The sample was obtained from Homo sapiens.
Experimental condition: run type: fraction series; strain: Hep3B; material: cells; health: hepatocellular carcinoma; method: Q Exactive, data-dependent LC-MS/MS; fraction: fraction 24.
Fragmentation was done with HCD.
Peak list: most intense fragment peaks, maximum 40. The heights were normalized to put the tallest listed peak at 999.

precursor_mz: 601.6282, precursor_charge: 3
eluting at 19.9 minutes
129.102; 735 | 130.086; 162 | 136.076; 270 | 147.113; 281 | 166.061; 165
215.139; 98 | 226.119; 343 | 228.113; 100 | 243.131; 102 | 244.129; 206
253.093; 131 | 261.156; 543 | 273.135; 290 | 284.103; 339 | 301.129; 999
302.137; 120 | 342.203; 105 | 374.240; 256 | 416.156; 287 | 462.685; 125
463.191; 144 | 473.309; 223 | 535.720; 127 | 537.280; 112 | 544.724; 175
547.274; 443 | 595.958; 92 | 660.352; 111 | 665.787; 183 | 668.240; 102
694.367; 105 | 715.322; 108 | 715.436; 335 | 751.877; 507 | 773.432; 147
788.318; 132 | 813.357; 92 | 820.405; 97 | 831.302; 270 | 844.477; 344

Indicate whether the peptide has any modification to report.
No modification to report.

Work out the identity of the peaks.
ion	m/z
y1-H2O	129.102
y1-NH3	130.086
imm Y	136.076
y1	147.113
y2-NH3	244.129
int(HD)	253.093
y2	261.156
a2	273.135
b2	301.129
int(IEV)	342.203
y3	374.240
b3	416.156
y4	473.309
b8-H2O²⁺	535.720
b8²⁺	544.724
y13³⁺	547.274
parent-NH3³⁺	595.958
b10²⁺	665.787
y11²⁺	694.367
b11²⁺	715.322
y6	715.436
y12²⁺	751.877
y13²⁺	820.405
b6	831.302
y7	844.477

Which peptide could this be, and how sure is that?
YHDWNDKEIEVLNK
Reliability: secure